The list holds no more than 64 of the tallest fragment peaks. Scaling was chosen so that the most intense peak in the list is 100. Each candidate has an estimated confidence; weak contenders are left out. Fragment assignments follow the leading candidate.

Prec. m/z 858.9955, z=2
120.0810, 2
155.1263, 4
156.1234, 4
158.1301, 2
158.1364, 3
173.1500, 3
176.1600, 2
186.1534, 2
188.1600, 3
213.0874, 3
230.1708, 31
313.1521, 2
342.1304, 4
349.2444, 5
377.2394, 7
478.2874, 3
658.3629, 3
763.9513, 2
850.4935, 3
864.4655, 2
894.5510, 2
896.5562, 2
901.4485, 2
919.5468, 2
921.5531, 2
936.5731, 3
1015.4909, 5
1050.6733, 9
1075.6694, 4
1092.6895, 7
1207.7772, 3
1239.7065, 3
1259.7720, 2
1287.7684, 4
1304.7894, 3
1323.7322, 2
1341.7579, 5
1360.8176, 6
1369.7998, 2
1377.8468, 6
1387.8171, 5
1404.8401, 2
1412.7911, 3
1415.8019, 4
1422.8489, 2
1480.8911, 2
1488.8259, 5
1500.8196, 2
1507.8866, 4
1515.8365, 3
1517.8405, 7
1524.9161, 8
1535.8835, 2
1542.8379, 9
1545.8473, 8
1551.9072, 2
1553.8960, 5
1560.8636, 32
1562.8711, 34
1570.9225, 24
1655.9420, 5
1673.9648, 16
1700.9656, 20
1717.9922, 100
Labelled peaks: 313.1521 (y2 +FF), 1239.7065 (y8), 377.2394 (b1 +(+229.16)-F), 478.2874 (b2 +T), 1092.6895 (b5 +TK(+229.16)R), 1404.8401 (b8 +PNT), 1551.9072 (b9 +F), 1323.7322 (y9-NH3), 1075.6694 (b5-NH3), 1387.8171 (b8-NH3), 349.2444 (a1), 120.0810 (imm. F), 230.1708 (cleaved tag)
Top hit: (+229.16)-FTTK(+229.16)RPNTFF
Conf.: probable
Other candidates: none
Molecular formula: C76[13C]8H127N17[15N]2O19
Matched intensity: 16%
Bonds covered: 5 of 9
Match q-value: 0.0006
Protein: Large ribosomal subunit protein eL20 (RPL18A, Q02543)

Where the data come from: Biological source: Homo sapiens. The sample: strain: iPSC line with NKX2-1 GFP and SFTPC tdTomato reporters; material: iPSC-derived alveolar epithelial type 2 cells; genotype: doxycycline-inducible KRAS G12D in AAVS1; extract: whole proteome; tmt mix: doxycycline vs vehicle. Digested with trypsin. Mass spectrometer: Q Exactive HF-X. Processing: isotope clusters collapsed and converted to charge 1; other peaks left as measured.